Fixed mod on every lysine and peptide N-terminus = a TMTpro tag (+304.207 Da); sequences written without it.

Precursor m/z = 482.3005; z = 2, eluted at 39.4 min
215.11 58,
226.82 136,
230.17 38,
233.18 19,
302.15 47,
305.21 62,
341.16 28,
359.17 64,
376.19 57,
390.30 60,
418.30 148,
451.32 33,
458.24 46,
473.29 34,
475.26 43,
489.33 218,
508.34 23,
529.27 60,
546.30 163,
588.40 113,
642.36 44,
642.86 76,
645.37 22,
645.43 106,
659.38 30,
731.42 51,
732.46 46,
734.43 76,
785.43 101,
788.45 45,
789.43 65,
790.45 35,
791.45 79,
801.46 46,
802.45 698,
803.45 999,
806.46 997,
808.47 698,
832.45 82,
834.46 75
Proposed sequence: IAVGSGR
Confidence: 99%
Modifications: only the fixed ones; Mass error: +3.2 ppm; Matched intensity: 22%; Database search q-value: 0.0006; From protein: Peptidoglycan glycosyltransferase RodA (rodA, Q6MKD8); Protein positions: 241-247; Species: Bdellovibrio bacteriovorus; Neutral mass: 962.586 Da; Order not fixed by the main ion series: S5-R7
Fragment ions:
y4: 376.19
y5: 475.26
y6: 546.30
b1: 418.30
b2: 489.33
b3: 588.40
b4: 645.43
y2-NH3: 215.11
y3-NH3: 302.15
y4-NH3: 359.17
y5-NH3: 458.24
y6-NH3: 529.27
a1: 390.30
precursor-H2O²⁺: 473.29
tag ion: 305.21

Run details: The material is from Bdellovibrio bacteriovorus HD100. Conditions of this sample: strain: HD100 and K-12 MG1655; material: cell pellet; genotype: wild type; medium: Ca/HEPES buffer. Cleavage enzyme: trypsin. MS used: Orbitrap Fusion Lumos.